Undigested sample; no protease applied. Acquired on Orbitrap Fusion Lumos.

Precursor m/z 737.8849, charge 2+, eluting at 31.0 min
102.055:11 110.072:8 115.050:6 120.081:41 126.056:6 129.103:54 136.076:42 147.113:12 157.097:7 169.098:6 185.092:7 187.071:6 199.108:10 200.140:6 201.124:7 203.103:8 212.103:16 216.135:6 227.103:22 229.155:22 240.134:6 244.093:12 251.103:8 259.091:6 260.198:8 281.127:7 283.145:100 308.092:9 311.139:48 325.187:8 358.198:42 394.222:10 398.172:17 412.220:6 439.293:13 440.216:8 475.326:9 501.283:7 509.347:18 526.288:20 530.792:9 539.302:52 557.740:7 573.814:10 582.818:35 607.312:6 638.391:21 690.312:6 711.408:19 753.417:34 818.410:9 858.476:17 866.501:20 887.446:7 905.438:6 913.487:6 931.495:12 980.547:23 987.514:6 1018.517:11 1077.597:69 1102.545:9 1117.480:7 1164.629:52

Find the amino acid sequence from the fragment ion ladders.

The precursor's neutral mass is 1473.755 Da, given m/z 737.8849 and charge 2+.

From a start of water plus a proton (19.018), the y ions read from the C-terminal end:
y1 147.113: +128.095 = K
y2 260.198: +113.085 = L/I
y4 475.326: +215.128 = a gap that may be K + S (this step gives no order)
y5 638.391: +163.065 = Y
y6 753.417: +115.026 = D
y7 866.501: +113.084 = L/I
y8 980.547: +114.046 = N
y9 1077.597: +97.050 = P
y10 1164.629: +87.032 = S
From the last y ion up to MH+: 310.13 = a gap that may be F + Y (this step gives no order)

b ions read from the N-terminal end; the starting point is a proton (1.007):
b2 311.139: +310.132 = a gap that may be F + Y (this step gives no order)
b3 398.172: +87.033 = S

Putting the steps together: [gap 310.132]SPNLDY[gap 215.128]LK. This is not a full sequence. L stands for leucine or isoleucine, which have the same mass.

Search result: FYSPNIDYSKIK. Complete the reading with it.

FY weighs 310.132, for the gap of 310.132.
SK weighs 215.127, for the gap of 215.128.
Total: 1473.750 Da calculated, 1473.755 Da from the precursor.

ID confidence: firm, 99%
Peak identities: 283.145: a(2), 1077.597: y(9), 129.103: y(1)-H2O, 1164.629: y(10), 539.302: y(9)++, 311.139: b(2), 136.076: imm. Y, 120.081: imm. F, 582.818: y(10)++, 753.417: y(6), 980.547: y(8), 638.391: y(5), 866.501: y(7), 398.172: b(3), 212.103: int(PN), 147.113: y(1), 573.814: y(10)-H2O++, 475.326: y(4), 530.792: y(9)-NH3++, 251.103: int(YS), 440.216: int(PNID), 260.198: y(2), 325.187: int(PNI), 157.097: int(SP-CO), 185.092: int(SP), 216.135: int(SK), 690.312: int(PNIDYS), 412.220: int(SPNI)